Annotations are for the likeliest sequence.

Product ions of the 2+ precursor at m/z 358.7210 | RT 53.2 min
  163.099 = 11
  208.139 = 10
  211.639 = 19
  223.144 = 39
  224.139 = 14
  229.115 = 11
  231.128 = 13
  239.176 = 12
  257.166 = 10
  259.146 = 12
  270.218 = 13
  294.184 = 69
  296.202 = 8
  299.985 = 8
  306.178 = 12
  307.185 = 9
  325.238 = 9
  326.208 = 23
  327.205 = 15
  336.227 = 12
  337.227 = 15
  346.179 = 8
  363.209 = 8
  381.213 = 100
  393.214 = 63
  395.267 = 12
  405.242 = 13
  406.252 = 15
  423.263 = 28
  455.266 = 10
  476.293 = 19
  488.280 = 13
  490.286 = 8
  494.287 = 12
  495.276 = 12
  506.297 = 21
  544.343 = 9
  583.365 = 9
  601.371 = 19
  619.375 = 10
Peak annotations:
m/z 326.21: y3
m/z 423.26: y4
m/z 294.18: b3
m/z 488.28: b5
Sequences that fit:
  VPPPPPI [moderate, 80%]
  something unlisted [very weak, 20%]

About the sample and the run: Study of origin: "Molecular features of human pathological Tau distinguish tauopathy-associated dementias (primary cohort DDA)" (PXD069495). The analysed material came from Homo sapiens. Protein digestion was performed with trypsin. What were the spectra measured on? timsTOF Pro.